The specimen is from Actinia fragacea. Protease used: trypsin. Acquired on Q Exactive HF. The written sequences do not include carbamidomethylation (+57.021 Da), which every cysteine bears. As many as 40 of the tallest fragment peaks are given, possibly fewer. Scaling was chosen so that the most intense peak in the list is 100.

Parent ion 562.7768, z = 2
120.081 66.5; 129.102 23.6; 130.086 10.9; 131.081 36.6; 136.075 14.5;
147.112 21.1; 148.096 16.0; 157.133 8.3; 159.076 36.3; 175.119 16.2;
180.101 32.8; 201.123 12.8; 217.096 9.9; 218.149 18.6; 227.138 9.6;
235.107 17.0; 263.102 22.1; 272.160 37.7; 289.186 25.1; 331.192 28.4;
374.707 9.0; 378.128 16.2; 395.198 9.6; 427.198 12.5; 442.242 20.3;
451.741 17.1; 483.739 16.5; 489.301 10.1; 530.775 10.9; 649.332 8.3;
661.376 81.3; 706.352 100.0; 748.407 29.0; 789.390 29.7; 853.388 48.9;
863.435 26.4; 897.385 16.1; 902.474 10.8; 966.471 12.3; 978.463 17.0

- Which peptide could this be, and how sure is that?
  SALM(+15.99)GCSIAAK (prob. 99%)

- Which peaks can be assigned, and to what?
  706.352 [y7]; 853.388 [y8]; 272.160 [b3]; 131.081 [a2]; 159.076 [b2]; 789.390 [y8-CH4SO]; 289.186 [y3]; 129.102 [y1-H2O]; 147.112 [y1]; 218.149 [y2]; 451.741 [y9-CH4SO 2+]; 483.739 [y9 2+]; 201.123 [y2-NH3]; 427.198 [y8 2+]; 966.471 [y9]; 130.086 [y1-NH3]; 530.775 [prec-CH4SO 2+]; 902.474 [y9-CH4SO]; 489.301 [y5]; 395.198 [y8-CH4SO 2+]; 649.332 [y6]

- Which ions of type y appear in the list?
  y1, y2, y3, y5, y6, y7, y8 and y9.